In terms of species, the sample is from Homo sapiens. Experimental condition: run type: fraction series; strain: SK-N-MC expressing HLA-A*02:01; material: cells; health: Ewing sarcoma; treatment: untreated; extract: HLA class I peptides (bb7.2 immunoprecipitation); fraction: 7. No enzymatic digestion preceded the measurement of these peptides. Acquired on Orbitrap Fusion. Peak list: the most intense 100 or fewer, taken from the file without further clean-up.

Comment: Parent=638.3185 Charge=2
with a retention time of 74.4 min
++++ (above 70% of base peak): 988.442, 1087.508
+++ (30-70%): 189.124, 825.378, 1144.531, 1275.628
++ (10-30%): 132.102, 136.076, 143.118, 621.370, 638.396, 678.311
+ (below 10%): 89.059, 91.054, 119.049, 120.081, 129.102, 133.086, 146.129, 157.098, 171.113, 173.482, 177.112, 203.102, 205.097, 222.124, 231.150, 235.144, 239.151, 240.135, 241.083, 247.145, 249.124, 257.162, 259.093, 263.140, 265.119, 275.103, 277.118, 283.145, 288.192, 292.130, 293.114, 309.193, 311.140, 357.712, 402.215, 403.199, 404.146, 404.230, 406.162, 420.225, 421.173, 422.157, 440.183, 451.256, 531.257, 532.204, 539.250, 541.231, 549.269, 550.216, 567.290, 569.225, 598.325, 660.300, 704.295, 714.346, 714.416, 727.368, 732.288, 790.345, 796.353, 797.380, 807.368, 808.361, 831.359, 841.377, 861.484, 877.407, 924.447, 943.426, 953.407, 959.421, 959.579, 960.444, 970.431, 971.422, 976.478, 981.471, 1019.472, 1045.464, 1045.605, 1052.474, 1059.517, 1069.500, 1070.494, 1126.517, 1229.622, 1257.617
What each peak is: imm. F = 120.08; internal-VG-CO = 129.10; y1 = 132.10; imm. Y = 136.08; internal-VG = 157.10; y2-H2O = 171.11; y2 = 189.12; internal-YV-CO = 235.14; b2-H2O = 239.15; b2-NH3 = 240.14; internal-EE-H2O = 241.08; internal-EF-CO = 249.12; b2 = 257.16; internal-EE = 259.09; internal-YV = 263.14; internal-YE-CO = 265.12; internal-YE-H2O = 275.10; internal-EF = 277.12; internal-FY-CO = 283.15; y3 = 288.19; internal-QY = 292.13; internal-YE = 293.11; internal-FY = 311.14; b3-H2O = 402.22; b3-NH3 = 403.20; internal-YEE-H2O = 404.15; internal-EEF = 406.16; b3 = 420.23; internal-QYE = 421.17; internal-YEE = 422.16; internal-EFY = 440.18; y4 = 451.26; b4-H2O = 531.26; internal-EFYV = 539.25; b4 = 549.27; internal-QYEE = 550.22; internal-YEEF = 569.23; y5 = 598.33; b5-H2O = 660.30; b5 = 678.31; y6 = 727.37; a6 = 797.38; b6-H2O = 807.37; b6 = 825.38; a7 = 960.44; b7-H2O = 970.43; b7-NH3 = 971.42; b7 = 988.44; y8 = 1019.47; a8 = 1059.52; b8-H2O = 1069.50; b8 = 1087.51; b9-H2O = 1126.52; b9 = 1144.53; p = 1275.63
Candidates, best first:
* KQYEEFYVGL | 0.99
Elemental formula: C61H86N12O18
Monoisotopic mass: 1274.6183 Da
Mass error: +3.2 ppm
Backbone bonds with an ion: 8 of 9
Organism: Homo sapiens